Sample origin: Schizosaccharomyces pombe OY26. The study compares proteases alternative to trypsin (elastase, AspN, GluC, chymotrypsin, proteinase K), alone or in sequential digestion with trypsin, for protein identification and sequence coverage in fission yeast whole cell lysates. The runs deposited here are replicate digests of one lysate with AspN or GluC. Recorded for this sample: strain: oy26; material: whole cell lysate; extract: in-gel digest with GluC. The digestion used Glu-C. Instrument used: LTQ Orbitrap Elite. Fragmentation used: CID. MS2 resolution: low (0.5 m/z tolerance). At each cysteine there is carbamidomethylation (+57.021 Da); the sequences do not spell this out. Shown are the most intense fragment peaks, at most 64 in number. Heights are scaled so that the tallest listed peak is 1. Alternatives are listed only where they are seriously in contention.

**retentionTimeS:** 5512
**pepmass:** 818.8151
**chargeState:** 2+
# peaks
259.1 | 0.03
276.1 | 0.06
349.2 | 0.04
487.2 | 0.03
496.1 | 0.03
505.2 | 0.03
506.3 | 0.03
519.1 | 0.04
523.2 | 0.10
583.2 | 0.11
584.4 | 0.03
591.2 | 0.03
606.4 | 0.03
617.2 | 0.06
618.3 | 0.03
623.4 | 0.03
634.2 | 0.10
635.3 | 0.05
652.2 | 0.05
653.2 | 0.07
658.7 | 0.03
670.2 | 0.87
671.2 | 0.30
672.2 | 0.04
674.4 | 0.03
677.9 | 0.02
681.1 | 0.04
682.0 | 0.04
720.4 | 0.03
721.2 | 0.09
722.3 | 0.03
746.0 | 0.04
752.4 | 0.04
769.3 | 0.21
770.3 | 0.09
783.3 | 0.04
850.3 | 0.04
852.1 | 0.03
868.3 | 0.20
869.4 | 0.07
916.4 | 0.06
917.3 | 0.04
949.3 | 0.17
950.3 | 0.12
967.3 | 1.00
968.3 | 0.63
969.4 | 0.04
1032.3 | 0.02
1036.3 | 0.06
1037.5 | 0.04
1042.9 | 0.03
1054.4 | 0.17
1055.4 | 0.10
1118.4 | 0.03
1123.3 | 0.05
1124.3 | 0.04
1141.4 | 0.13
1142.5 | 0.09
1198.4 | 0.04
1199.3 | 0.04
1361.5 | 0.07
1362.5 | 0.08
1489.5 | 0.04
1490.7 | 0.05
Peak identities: 276.1 [y(2)]; 496.1 [y(4)]; 583.2 [y(5)]; 670.2 [y(6)]; 769.3 [y(7)]; 916.4 [y(8)]; 1118.4 [y(10)]; 519.1 [b(4)]; 721.2 [b(6)]; 868.3 [b(7)]; 967.3 [b(8)]; 1054.4 [b(9)]; 1141.4 [b(10)]; 1198.4 [b(11)]; 1361.5 [b(12)]; 1489.5 [b(13)]; 259.1 [y(2)-NH3]; 652.2 [y(6)-H2O]; 653.2 [y(6)-NH3]; 752.4 [y(7)-NH3]; 850.3 [b(7)-H2O]; 949.3 [b(8)-H2O]; 1036.3 [b(9)-H2O]; 1123.3 [b(10)-H2O]; 584.4 [y(5) isotope]; 671.2 [y(6) isotope]; 722.3 [b(6) isotope]; 770.3 [y(7) isotope]; 869.4 [b(7) isotope]; 917.3 [y(8) isotope]; 950.3 [b(8)-H2O isotope]; 968.3 [b(8) isotope]; 1055.4 [b(9) isotope]; 1124.3 [b(10)-H2O isotope]; 1142.5 [b(10) isotope]; 1199.3 [b(11) isotope]
Shortlist:
* WCGDSDFVSSGYQE - very strong, 99%
PTMs: only the fixed ones | Precursor error: +0.5 ppm | Matched intensity: 82% | Cleavages seen: 9 of 13 | Source protein: 1,3-beta-glucanosyltransferase gas1 (gas1, Q9P378) | Observed mass: 1635.616 Da